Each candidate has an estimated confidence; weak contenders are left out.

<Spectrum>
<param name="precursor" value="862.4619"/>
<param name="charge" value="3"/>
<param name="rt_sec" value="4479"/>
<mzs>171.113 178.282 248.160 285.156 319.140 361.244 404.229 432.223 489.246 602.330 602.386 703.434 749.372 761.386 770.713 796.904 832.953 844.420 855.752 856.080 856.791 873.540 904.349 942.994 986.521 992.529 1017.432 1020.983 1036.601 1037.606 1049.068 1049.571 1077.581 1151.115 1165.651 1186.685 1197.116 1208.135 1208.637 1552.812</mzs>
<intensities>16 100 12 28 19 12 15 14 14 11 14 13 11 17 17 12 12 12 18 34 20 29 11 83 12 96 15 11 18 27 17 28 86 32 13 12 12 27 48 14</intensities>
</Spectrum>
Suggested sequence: AVNFGIVYGISDYGLSQNLGITRK
How sure: high
Lower-ranked matches: none close
Elemental formula: C117H185N31O35 | Calculated monoisotopic mass: 2584.3649 Da | Intensity explained: 57% | Bonds covered: 8 of 23 | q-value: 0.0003 | Taxon: Bacillus subtilis | Observed mass: 2584.364 Da | Order not shown by the fragments: A1-V2, Y8-G9, I10-Y13, G14-K24
Peaks accounted for: 1186.69 y11; 832.95 y15(2+); 942.99 y17(2+); 992.53 y18(2+); 1049.07 y19(2+); 1077.58 y20(2+); 1151.12 y21(2+); 1208.14 y22(2+); 171.11 b2; 285.16 b3; 432.22 b4; 489.25 b5; 602.33 b6; 404.23 a4; 856.79 prec-NH3(3+); 319.14 NFG internal; 1049.57 y19(2+) iso1; 1208.64 y22(2+) iso1

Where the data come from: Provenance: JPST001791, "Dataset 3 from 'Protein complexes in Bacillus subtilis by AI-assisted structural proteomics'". organism=Bacillus subtilis subsp. subtilis str. 168. The sample: strain: 168; material: cells, soluble proteome; treatment: in-cell crosslinking with DSSO; extract: crosslinked peptides enriched by cation exchange and size exclusion chromatography. Digested with trypsin. The instrument used was Orbitrap Fusion Lumos.